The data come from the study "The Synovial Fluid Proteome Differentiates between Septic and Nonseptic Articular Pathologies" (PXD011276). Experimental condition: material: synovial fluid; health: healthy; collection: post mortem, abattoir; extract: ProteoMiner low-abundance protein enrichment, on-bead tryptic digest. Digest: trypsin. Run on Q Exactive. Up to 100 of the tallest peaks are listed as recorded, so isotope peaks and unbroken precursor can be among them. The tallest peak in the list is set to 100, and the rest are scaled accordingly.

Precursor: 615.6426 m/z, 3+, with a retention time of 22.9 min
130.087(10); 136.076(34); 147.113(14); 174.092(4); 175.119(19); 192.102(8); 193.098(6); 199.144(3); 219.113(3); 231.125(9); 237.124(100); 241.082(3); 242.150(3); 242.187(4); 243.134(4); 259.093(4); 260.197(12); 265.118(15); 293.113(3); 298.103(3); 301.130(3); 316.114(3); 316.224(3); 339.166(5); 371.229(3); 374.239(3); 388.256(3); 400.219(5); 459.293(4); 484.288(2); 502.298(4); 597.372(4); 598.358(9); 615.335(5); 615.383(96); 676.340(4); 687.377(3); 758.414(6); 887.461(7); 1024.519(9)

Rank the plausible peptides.
TYEEGLKHEANNAQLK (confidence 0.99)

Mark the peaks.
mz,ion
130.087,y1-17
136.076,Y immonium
147.113,y1
237.124,a2
241.082,EE-18 internal
242.150,QL internal
242.187,y2-18
259.093,EE internal
260.197,y2
265.118,b2
293.113,YE internal
298.103,EEG-18 internal
316.114,EEG internal
371.229,y3-17
388.256,y3
459.293,y4
687.377,y6
758.414,y7
887.461,y8
1024.519,y9

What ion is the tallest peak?
m/z 237.124 is a2: the first 2 residues (TY), charge 1+, minus CO.

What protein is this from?
Stress-induced-phosphoprotein 1 (STIP1, F7E1X2), residues 94 to 109.

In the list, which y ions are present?
y1, y2, y3, y4, y6, y7, y8 and y9.